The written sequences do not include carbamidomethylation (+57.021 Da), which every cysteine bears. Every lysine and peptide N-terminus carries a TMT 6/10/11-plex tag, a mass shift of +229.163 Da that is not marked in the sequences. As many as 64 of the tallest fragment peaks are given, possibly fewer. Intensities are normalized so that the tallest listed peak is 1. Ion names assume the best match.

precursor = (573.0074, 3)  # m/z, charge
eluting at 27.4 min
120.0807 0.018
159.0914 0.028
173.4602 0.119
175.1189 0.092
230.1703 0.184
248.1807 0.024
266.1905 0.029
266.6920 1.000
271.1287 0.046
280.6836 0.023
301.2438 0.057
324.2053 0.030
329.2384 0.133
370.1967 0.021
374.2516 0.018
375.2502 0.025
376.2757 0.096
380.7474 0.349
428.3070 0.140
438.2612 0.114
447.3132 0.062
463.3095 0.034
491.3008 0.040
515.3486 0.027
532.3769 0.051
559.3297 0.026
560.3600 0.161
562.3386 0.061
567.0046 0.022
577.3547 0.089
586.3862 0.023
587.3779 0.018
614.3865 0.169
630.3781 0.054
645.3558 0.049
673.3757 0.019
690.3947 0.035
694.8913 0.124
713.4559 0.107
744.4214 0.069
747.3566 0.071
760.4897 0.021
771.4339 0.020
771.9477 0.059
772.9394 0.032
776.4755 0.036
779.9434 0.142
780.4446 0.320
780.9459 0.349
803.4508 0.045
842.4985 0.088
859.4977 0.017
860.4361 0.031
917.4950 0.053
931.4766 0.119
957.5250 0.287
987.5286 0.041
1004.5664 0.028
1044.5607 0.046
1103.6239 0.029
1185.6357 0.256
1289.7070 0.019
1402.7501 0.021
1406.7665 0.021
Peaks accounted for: [(175.1189, "y1 +R"), (532.3769, "y2 +K"), (266.6920, "y2++"), (324.2053, "y3++ +D"), (760.4897, "y4 +L"), (380.7474, "y4++"), (438.2612, "y5++ +D"), (1004.5664, "y6 +E"), (1103.6239, "y7 +V"), (1289.7070, "y8 +W"), (645.3558, "y8++"), (694.8913, "y9++ +V"), (329.2384, "b1 +V"), (428.3070, "b2 +V"), (614.3865, "b3 +W"), (713.4559, "b4 +V"), (842.4985, "b5 +E"), (957.5250, "b6 +D"), (1185.6357, "b8 +LD"), (771.9477, "b9++ +K"), (515.3486, "y2-NH3"), (630.3781, "y3-NH3"), (987.5286, "y6-NH3"), (301.2438, "a1"), (586.3862, "a3"), (567.0046, "p-H2O+++"), (159.0914, "imm(W)"), (230.1703, "intact tag")]
Best candidate: VVWVEDLDKR
How sure: 99%
Runners-up: -
PTMs: only the fixed ones; Elemental formula: C73[13C]8H131N17[15N]2O21; Error: +1.6 ppm; Intensity explained: 60%; Backbone bonds with an ion: 9 of 9; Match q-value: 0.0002; Protein match: ATP-dependent RNA helicase DDX3Y (DDX3Y, O15523); Location: 417-426; Species: Homo sapiens

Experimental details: The specimen is from Homo sapiens. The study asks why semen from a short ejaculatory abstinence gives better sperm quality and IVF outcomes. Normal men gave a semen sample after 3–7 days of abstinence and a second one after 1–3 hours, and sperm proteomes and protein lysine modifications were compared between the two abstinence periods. The sample: material: sperm from semen; clinical group: normal. Digestion was done with trypsin. MS/MS on Orbitrap Fusion, fragmentation by HCD.